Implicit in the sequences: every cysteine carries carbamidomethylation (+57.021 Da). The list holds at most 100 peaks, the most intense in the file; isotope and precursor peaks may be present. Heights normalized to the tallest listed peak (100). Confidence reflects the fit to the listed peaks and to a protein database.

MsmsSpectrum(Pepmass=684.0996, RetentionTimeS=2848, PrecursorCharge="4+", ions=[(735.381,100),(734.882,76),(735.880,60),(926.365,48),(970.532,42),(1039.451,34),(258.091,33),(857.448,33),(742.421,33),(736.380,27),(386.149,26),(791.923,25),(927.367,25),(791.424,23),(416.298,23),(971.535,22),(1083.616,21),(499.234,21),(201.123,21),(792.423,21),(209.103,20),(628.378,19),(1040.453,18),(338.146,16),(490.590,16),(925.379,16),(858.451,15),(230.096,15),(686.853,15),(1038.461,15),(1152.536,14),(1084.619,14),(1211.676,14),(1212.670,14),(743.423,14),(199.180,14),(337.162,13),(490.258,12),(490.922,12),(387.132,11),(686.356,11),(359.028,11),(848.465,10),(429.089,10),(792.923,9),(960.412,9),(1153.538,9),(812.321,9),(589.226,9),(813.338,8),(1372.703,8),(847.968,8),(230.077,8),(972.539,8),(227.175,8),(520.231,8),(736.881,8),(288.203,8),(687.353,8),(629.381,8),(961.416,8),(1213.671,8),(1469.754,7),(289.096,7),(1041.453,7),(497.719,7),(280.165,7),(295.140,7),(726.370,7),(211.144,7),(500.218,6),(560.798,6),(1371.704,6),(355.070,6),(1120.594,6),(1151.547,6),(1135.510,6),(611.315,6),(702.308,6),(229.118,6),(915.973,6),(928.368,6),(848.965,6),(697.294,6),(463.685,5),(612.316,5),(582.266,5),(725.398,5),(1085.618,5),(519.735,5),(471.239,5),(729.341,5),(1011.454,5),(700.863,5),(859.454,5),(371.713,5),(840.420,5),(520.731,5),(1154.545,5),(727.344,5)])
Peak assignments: 199.180 = internal LL-CO | 201.123 = internal ID-CO | 209.103 = b2 | 211.144 = internal LP | 227.175 = internal LL | 229.118 = internal ID | 230.077 = internal DN | 230.096 = internal PC-CO | 258.091 = internal PC | 288.203 = y2 | 289.096 = internal CQ | 338.146 = b3 | 371.713 = y6++ | 386.149 = internal PCQ | 416.298 = y3 | 463.685 = b8++ | 490.258 = y12+++ | 490.590 = y12+++ isotope | 490.922 = y12+++ 2nd isotope | 499.234 = internal LPCQ | 520.231 = b9++ | 520.731 = b9++ isotope | 582.266 = b5 | 589.226 = internal PFDDN | 612.316 = internal PCQII | 628.378 = y5 | 629.381 = y5 isotope | 686.356 = y11++ | 686.853 = y11++ isotope | 687.353 = y11++ 2nd isotope | 697.294 = b6 | 702.308 = internal PFDDNL | 725.398 = y6-NH3 | 726.370 = y12-NH3++ | 727.344 = internal PCQIID | 734.882 = y12++ | 735.381 = y12++ isotope | 735.880 = y12++ 2nd isotope | 736.380 = y12++ 3rd isotope | 742.421 = y6 | 743.423 = y6 isotope | 791.424 = y13++ | 791.923 = y13++ isotope | 792.423 = y13++ 2nd isotope | 792.923 = y13++ 3rd isotope | 812.321 = b7 | 840.420 = y7-NH3 | 847.968 = y14++ | 848.465 = y14++ isotope | 848.965 = y14++ 2nd isotope | 857.448 = y7 | 858.451 = y7 isotope | 859.454 = y7 2nd isotope | 926.365 = b8 | 927.367 = b8 isotope | 928.368 = b8 2nd isotope | 970.532 = y8 | 971.535 = y8 isotope | 972.539 = y8 2nd isotope | 1011.454 = a9 | 1039.451 = b9 | 1040.453 = b9 isotope | 1041.453 = b9 2nd isotope | 1083.616 = y9 | 1084.619 = y9 isotope | 1085.618 = y9 2nd isotope | 1135.510 = b10-NH3 | 1152.536 = b10 | 1153.538 = b10 isotope | 1154.545 = b10 2nd isotope | 1211.676 = y10 | 1212.670 = y10 isotope | 1213.671 = y10 2nd isotope | 1371.704 = y11 | 1372.703 = y11 isotope
Proposed peptides:
#1 AHQ[+0.9840]PFDDNLLLPCQIIDNPDKLR (confidence 95%)
Modifications: deamidation on Q3
Intensity explained: 86%
Bond coverage: 18 of 22
Observed mass: 2732.369 Da
Stretches of unproven order: A1-H2, P4-F5, P19-D20, L22-R23

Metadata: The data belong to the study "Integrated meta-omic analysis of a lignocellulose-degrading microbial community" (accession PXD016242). Conditions of this sample: organism: SEM1b microbial consortium (Ruminiclostridium thermocellum, Coprothermobacter proteolyticus, Methanothermobacter thermautotrophicus and others); material: cells from culture; medium: spruce cellulose medium; time: 23 h. Protein cleavage by trypsin. Fragmentation: HCD; instrument: Q Exactive.